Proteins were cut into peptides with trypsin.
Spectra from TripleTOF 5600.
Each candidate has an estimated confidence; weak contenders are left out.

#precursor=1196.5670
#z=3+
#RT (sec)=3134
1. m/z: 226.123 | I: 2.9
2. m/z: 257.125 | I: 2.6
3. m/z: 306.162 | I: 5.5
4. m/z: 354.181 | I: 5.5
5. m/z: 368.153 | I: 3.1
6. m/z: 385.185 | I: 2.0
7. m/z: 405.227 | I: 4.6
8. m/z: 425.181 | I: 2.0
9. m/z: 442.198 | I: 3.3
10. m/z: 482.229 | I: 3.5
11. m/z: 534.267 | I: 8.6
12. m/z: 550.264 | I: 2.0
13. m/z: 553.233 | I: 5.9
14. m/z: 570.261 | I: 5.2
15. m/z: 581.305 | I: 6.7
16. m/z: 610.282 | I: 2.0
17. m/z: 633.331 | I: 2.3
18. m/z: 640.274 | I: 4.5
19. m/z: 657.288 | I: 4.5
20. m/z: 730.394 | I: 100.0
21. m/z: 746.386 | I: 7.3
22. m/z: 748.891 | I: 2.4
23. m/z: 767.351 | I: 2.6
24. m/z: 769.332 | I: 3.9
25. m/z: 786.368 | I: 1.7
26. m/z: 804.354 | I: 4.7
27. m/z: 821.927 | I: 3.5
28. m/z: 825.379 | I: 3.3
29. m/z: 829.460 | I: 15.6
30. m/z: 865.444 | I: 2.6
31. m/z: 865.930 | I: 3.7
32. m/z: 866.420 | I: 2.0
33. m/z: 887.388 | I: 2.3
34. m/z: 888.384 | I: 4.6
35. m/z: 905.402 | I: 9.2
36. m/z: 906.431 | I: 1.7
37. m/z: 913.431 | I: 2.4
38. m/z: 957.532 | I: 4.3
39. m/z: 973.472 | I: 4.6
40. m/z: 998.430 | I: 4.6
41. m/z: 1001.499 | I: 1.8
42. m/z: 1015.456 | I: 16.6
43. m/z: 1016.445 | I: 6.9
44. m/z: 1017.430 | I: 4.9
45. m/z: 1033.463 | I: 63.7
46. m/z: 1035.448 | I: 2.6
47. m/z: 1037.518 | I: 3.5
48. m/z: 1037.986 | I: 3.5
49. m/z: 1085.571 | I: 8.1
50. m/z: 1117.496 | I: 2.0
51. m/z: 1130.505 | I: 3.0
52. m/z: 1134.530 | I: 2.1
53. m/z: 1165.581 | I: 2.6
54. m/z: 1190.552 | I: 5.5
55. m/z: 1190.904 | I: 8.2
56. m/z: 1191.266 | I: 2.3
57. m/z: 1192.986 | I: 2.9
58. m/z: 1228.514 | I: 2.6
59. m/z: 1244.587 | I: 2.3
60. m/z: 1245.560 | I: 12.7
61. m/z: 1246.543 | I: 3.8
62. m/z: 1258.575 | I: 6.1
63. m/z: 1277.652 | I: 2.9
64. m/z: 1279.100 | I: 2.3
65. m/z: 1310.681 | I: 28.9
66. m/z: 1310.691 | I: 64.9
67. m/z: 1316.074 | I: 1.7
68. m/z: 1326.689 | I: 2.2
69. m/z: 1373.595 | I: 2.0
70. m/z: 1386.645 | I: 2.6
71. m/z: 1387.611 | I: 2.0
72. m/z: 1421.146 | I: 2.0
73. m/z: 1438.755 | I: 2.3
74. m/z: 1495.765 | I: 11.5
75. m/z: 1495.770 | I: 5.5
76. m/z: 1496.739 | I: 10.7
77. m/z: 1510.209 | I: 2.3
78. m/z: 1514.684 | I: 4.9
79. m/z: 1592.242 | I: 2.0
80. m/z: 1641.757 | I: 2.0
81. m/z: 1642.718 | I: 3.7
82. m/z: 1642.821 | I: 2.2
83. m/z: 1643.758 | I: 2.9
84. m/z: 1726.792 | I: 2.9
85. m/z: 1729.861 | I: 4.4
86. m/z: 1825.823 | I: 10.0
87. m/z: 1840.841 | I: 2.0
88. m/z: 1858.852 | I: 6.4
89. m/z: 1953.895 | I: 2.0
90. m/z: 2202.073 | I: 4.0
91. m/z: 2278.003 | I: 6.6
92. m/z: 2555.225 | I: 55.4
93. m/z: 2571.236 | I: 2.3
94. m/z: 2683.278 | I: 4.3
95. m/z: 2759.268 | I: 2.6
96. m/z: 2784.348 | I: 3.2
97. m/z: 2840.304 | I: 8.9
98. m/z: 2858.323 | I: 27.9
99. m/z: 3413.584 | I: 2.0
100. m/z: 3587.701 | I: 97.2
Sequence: QQQGQSFTQPQQQQ(deam)SQSFGQPQQQVPVEVMR
Chance of being right: 45%
Close rivals: QQQGQSFTQPQQQQSQ(deam)SFGQPQQQVPVEVMR (prob. 40%); QQQGQSFTQPQQQ(deam)QSQSFGQPQQQVPVEVMR (prob. 10%)
Localization is not certain.
Ion assignments (top candidate): b2 257.125 | y2 306.162 | b3-NH3 368.153 | b3 385.185 | y3 405.227 | b4-NH3 425.181 | b4 442.198 | y4 534.267 | b5-NH3 553.233 | b5 570.261 | internal-PQQQV 581.305 | y5 633.331 | b6-NH3 640.274 | b6 657.288 | y6 730.394 | b7-H2O 786.368 | b7 804.354 | y14++ 821.927 | y7 829.460 | y15++ 865.444 | b8-H2O 887.388 | b8-NH3 888.384 | b8 905.402 | y8 957.532 | b9-H2O 1015.456 | b9-NH3 1016.445 | b9 1033.463 | y18++ 1037.518 | y9 1085.571 | b10 1130.505 | y20++ 1165.581 | precursor-H2O+++ 1190.552 | precursor-NH3+++ 1190.904 | b11 1258.575 | y11 1310.691 | b12 1386.645 | y12 1438.755 | y13 1495.770 | b13 1514.684 | y14 1642.821 | b14 1643.758 | y15 1729.861 | b16-H2O 1840.841 | b16 1858.852 | y19 2202.073 | b20 2278.003 | y22 2555.225 | y23 2683.278 | b24 2759.268 | y24 2784.348 | b25-H2O 2840.304 | b25 2858.323 | b30 3413.584 | precursor 3587.701